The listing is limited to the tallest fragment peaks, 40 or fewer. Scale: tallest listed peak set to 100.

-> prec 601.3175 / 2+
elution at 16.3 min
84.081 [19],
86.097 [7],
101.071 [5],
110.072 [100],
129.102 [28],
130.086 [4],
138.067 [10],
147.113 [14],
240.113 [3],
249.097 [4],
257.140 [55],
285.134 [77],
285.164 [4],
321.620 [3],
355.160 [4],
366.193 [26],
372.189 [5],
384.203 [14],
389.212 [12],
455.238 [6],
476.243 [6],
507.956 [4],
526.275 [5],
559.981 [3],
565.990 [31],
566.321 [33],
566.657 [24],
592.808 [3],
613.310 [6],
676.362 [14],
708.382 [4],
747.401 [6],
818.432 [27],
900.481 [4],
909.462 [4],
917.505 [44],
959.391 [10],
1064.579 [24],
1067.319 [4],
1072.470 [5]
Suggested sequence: HFVAASLSNQK, probability 0.99
Elemental formula: C53H84N16O16 | Monoisotopic mass: 1200.6251 Da | Backbone bonds with an ion: 9 of 10 | From protein: ATP-dependent RNA helicase DDX42 (DDX42, Q86XP3) | Residues: 710-720 | Neutral mass: 1200.620 Da | Residues whose order the peaks leave open: N9-Q10
Peak labels:
84.081 [19] <imm(K-NH3)>,
86.097 [7] <imm(L/I)>,
101.071 [5] <imm(Q)>,
110.072 [100] <imm(H)>,
129.102 [28] <y1-H2O>,
130.086 [4] <y1-NH3>,
138.067 [10] <unassigned>,
147.113 [14] <y1>,
240.113 [3] <unassigned>,
249.097 [4] <unassigned>,
257.140 [55] <a2>,
285.134 [77] <b2>,
285.164 [4] <unassigned>,
321.620 [3] <unassigned>,
355.160 [4] <unassigned>,
366.193 [26] <b3-H2O>,
372.189 [5] <y3-NH3>,
384.203 [14] <b3>,
389.212 [12] <y3>,
455.238 [6] <b4>,
476.243 [6] <y4>,
507.956 [4] <unassigned>,
526.275 [5] <b5>,
559.981 [3] <unassigned>,
565.990 [31] <unassigned>,
566.321 [33] <unassigned>,
566.657 [24] <unassigned>,
592.808 [3] <parent-NH3++>,
613.310 [6] <b6>,
676.362 [14] <y6>,
708.382 [4] <b7-H2O>,
747.401 [6] <y7>,
818.432 [27] <y8>,
900.481 [4] <y9-NH3>,
909.462 [4] <b9-H2O>,
917.505 [44] <y9>,
959.391 [10] <unassigned>,
1064.579 [24] <y10>,
1067.319 [4] <unassigned>,
1072.470 [5] <unassigned>

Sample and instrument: This sample is of Homo sapiens origin. Which fragmentation method? HCD.